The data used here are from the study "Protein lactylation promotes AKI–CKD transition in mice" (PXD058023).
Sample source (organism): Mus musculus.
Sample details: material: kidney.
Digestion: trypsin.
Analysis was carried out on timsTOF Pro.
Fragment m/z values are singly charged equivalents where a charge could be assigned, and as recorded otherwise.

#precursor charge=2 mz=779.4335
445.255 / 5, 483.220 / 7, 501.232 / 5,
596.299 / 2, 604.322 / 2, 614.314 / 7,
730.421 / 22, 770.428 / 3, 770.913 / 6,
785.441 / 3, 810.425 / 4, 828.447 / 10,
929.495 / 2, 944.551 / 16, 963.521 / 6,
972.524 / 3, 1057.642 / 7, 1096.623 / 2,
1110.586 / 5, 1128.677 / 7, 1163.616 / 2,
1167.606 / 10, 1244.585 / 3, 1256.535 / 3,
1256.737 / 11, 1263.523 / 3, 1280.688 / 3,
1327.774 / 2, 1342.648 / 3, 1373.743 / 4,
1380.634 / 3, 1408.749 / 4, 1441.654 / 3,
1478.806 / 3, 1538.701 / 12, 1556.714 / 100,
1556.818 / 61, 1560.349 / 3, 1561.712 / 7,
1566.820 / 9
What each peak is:
* 445.255 = y(4)
* 730.421 = y(7)
* 944.551 = y(8)
* 1057.642 = y(9)
* 1128.677 = y(10)
* 1256.737 = y(11)
* 1327.774 = y(12)
* 501.232 = b(5)
* 614.314 = b(6)
* 828.447 = b(7)
* 929.495 = b(8)
* 483.220 = b(5)-H2O
* 596.299 = b(6)-H2O
* 770.428 = precursor-H2O^2+
* 770.913 = precursor-NH3^2+
Candidate sequences:
1) ETAQALK[hydroxyisobutyryl]TLAQAAR - highly likely
Molecular formula: C66H116N20O23
Mass error: +0.1 ppm
Bonds covered: 8 of 13
Protein: Talin-2 (Tln2, Q71LX4)
Protein's organism: Mus musculus
Measured neutral mass: 1556.852 Da